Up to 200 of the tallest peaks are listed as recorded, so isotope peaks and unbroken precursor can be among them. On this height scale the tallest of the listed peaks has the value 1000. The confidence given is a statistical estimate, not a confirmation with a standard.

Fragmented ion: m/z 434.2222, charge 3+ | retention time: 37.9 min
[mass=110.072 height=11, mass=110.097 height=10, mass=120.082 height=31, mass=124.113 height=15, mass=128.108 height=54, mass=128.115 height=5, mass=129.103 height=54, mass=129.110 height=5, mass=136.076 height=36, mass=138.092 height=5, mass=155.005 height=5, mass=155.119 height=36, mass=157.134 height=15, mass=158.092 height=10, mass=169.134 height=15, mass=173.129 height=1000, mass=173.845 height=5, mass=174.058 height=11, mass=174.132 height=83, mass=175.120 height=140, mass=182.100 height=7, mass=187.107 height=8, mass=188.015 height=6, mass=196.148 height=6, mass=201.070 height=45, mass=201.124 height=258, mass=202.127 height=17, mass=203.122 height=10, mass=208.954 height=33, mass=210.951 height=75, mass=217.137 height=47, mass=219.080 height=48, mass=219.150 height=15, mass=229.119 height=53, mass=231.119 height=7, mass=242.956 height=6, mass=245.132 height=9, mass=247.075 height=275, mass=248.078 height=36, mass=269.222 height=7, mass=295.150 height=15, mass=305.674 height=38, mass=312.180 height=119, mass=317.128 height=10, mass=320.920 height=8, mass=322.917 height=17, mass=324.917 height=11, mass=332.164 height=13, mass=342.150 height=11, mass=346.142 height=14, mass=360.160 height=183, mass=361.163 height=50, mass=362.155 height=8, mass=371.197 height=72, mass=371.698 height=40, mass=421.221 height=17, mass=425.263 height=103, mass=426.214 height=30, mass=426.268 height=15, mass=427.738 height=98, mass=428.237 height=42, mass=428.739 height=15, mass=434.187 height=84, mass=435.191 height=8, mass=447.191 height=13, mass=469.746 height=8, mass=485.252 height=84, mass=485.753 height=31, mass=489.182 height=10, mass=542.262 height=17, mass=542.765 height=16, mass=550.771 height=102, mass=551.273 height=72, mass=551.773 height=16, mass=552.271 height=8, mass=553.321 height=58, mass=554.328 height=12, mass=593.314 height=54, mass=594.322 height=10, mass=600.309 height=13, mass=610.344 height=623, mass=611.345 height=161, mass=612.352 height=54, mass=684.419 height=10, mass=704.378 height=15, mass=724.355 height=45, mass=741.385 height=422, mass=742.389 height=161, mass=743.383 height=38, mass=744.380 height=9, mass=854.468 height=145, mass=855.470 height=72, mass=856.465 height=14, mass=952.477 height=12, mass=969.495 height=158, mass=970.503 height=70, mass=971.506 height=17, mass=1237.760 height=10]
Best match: TVMDLMGQLHR
Confidence: 99%
Modifications: none
Calculated monoisotopic mass: 1299.6428 Da
Backbone bonds with an ion: 10 of 10
Stretches of unproven order: none
What each peak is: 110.072: immonium H, 158.092: y1-NH3+, 173.129: a2+, 174.132: a2+ iso1, 175.120: y1+, 201.124: b2+, 202.127: b2+ iso1, 203.122: int VM-CO, 217.137: int LM-CO, 219.080: int MD-CO, 229.119: int DL, 231.119: int VM, 245.132: int LM, 247.075: int MD, 248.078: int MD iso1, 295.150: y2-NH3+, 305.674: y5++, 312.180: y2+, 317.128: int MGQ, 332.164: b3+, 346.142: int VMD, 360.160: int MDL, 361.163: int MDL iso1, 371.197: y6++, 371.698: y6++ iso1, 425.263: y3+, 426.268: y3+ iso1, 427.738: y7++, 428.237: y7++ iso1, 428.739: y7++ iso2, 447.191: b4+, 485.252: y8++, 485.753: y8++ iso1, 542.262: b5-H2O+, 550.771: y9++, 551.273: y9++ iso1, 551.773: y9++ iso2, 552.271: y9++ iso3, 553.321: y4+, 554.328: y4+ iso1, 593.314: y5-NH3+, 594.322: y5-NH3+ iso1, 600.309: y10++, 610.344: y5+, 611.345: y5+ iso1, 612.352: y5+ iso2, 724.355: y6-NH3+, 741.385: y6+, 742.389: y6+ iso1, 854.468: y7+, 855.470: y7+ iso1, 856.465: y7+ iso2, 952.477: y8-NH3+, 969.495: y8+, 970.503: y8+ iso1, 971.506: y8+ iso2

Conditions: Sampled organism(s): Homo sapiens. The fragments were produced by HCD.